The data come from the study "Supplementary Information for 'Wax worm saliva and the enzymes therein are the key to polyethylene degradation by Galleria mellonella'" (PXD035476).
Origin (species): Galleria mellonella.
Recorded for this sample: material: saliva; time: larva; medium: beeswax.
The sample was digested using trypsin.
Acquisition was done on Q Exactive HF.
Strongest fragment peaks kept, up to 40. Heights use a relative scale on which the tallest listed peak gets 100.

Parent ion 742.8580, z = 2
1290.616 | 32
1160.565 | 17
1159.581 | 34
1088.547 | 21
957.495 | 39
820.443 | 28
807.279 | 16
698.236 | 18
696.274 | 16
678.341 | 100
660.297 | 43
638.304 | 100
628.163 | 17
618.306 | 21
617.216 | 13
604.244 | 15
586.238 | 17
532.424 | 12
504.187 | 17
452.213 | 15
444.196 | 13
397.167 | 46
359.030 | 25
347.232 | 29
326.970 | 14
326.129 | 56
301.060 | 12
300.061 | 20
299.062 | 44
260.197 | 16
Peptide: GHMAMHDGTTVSLK [99%]
PTMs: none
Explained intensity: 35%
Bonds covered: 7 of 13
Protein: Basic juvenile hormone-suppressible protein 1 (LOC113509921, A0A6J1WF64)
Precursor neutral mass: 1483.701 Da
Residues the ladder does not order: G1-H2, D7-V11, L13-K14
Labelled peaks:
260.197 y2
326.129 b3
347.232 y3
397.167 b4
820.443 y8
957.495 y9
1088.547 y10
1159.581 y11
1290.616 y12